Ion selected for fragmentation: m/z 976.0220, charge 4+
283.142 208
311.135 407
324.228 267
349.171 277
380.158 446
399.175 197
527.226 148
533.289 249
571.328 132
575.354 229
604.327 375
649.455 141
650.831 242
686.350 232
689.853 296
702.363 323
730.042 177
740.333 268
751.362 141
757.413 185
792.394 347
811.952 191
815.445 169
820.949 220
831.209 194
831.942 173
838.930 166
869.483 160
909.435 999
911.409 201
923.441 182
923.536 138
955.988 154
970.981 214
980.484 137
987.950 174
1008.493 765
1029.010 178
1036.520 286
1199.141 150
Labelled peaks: 349.171: y3 +DSK, 533.289: y5 +AL, 604.327: y6 +A, 751.362: y7 +M(ox), 909.435: y9 +TG, 1008.493: y10 +V, 311.135: b2 +YF, 1029.010: b17^2, 380.158: b3-H2O, 527.226: b4-H2O, 923.441: b8-H2O, 1036.520: b9-H2O, 970.981: b16-NH3^2, 283.142: a2, 324.228: int(LPL)
Plausible peptides: {"YFSFPGELLMRMLQMLVLPLIISSLVTGM(ox)AALDSK": "low"}
Measured neutral mass: 3900.059 Da

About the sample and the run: The sample was prepared from Rattus norvegicus. Conditions of this sample: strain: Sprague-Dawley; material: dorsal hippocampus CA1; extract: K27 polyubiquitin immunoprecipitation; sex: female. Proteins were digested with trypsin. The peptides were measured on Bruker Daltonics timsTOF series.